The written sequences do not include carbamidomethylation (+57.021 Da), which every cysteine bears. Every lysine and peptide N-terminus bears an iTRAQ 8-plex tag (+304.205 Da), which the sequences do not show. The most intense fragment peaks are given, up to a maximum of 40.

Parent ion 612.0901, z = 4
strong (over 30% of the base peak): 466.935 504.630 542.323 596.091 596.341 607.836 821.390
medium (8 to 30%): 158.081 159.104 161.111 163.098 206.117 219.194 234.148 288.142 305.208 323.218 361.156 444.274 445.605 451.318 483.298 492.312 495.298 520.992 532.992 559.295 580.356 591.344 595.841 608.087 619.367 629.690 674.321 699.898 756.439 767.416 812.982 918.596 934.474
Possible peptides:
- RKTEQM(ox)ILFDQQQR (fairly high)
Modified residues: oxidation on M6
Theoretical neutral mass: 2444.3419 Da
Precursor mass error: -4.3 ppm
Matched intensity: 68%
Source protein: Uncharacterized protein (PTTT1_LOCUS34324, A0A8J9T9V5)
Taxon: Phaeodactylum tricornutum
Measured neutral mass: 2444.331 Da
Assigned peaks: 559.295 (y(4)), 674.321 (y(5)), 821.390 (y(6)), 934.474 (y(7)), 699.898 (b(6)(2+)), 466.935 (b(6)(3+)), 756.439 (b(7)(2+)), 504.630 (b(7)(3+)), 812.982 (b(8)(2+)), 542.323 (b(8)(3+)), 591.344 (b(9)(3+)), 629.690 (b(10)(3+)), 596.091 (prec-64(4+)), 607.836 (prec-17(4+)), 596.341 (prec-64(4+) isotope), 608.087 (prec-17(4+) isotope)

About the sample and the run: Material from Phaeodactylum tricornutum was analysed. Sample conditions: material: cells. Protease: trypsin. Spectrometer: LTQ Orbitrap Velos.